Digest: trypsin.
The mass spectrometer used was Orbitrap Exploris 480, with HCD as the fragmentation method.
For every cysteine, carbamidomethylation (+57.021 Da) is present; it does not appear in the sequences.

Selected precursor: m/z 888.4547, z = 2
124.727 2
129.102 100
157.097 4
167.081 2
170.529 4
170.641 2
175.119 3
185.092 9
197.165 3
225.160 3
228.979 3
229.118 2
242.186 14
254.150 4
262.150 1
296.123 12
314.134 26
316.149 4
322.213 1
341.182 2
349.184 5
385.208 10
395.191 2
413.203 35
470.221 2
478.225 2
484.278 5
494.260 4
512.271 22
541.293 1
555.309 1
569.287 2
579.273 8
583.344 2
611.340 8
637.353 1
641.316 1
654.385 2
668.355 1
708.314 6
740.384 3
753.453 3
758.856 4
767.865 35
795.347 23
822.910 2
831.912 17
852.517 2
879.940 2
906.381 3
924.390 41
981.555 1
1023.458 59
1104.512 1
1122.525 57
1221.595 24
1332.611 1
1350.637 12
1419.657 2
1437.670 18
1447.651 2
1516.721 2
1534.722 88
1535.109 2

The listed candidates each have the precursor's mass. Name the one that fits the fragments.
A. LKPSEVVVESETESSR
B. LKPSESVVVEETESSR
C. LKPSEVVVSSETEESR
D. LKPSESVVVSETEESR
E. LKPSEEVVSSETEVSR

It's A: LKPSEVVVESETESSR.

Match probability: 99%
Fragment ions: int PS-CO (157.097), int PS-H2O (167.081), y1 (175.119), int PS (185.092), b2-NH3 (225.160), int EV (229.118), b2 (242.186), y2 (262.150), int PSE-H2O (296.123), int PSE (314.134), int SEV (316.149), b3-NH3 (322.213), y3 (349.184), int PSEV (413.203), y4 (478.225), int PSEVV (512.271), b5 (555.309), y5 (579.273), int PSEVVV (611.340), b6-NH3 (637.353), b6 (654.385), y6 (708.314), b7 (753.453), y14-H2O^2 (758.856), y14^2 (767.865), y7 (795.347), y15-H2O^2 (822.910), y15^2 (831.912), b8 (852.517), prec-NH3^2 (879.940), y8-H2O (906.381), y8 (924.390), b9 (981.555), y9 (1023.458), y10-H2O (1104.512), y10 (1122.525), y11 (1221.595), y12 (1350.637), y13-H2O (1419.657), y13 (1437.670), y14-H2O (1516.721), y14 (1534.722)